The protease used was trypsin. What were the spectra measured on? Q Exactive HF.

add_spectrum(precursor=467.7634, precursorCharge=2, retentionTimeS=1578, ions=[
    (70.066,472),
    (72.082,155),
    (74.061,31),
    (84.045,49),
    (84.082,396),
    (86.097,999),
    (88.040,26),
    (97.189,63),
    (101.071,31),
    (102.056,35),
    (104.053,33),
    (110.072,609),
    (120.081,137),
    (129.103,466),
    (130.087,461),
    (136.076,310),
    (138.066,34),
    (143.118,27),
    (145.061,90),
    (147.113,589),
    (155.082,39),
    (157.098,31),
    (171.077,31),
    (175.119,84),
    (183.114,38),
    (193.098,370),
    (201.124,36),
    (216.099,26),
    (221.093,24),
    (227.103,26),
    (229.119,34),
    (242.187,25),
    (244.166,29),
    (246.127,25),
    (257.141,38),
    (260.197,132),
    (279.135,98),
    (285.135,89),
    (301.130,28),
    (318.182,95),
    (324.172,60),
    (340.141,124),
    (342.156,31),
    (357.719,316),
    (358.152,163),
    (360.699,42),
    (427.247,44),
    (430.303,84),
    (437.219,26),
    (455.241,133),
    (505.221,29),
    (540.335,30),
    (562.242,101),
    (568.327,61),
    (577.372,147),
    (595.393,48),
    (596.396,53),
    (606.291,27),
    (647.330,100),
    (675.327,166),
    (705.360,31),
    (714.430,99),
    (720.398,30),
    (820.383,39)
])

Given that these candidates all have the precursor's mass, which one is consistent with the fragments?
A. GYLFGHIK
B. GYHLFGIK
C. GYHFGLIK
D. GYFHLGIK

C
b and y ions matched: 6 for A, 8 for B, 11 for C and 8 for D.

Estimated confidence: 99%
Peak assignments: y1 +K 147.113, y2 +I 260.197, y4 +GL 430.303, y5 +F 577.372, y6 +H 714.430, y6++ 357.719, b2 +GY 221.093, b3 +H 358.152, b4 +F 505.221, b5 +G 562.242, b6 +L 675.327, y1-H2O 129.103, y1-NH3 130.087, y2-H2O 242.187, b3-H2O 340.141, a2 193.098, a6 647.330, internal HF-CO 257.141, internal HF 285.135, internal YH 301.130, internal FGL 318.182, internal HFG 342.156, internal HFGL 455.241, K-NH3 immonium 84.082, L/I immonium 86.097, H immonium 110.072, F immonium 120.081, Y immonium 136.076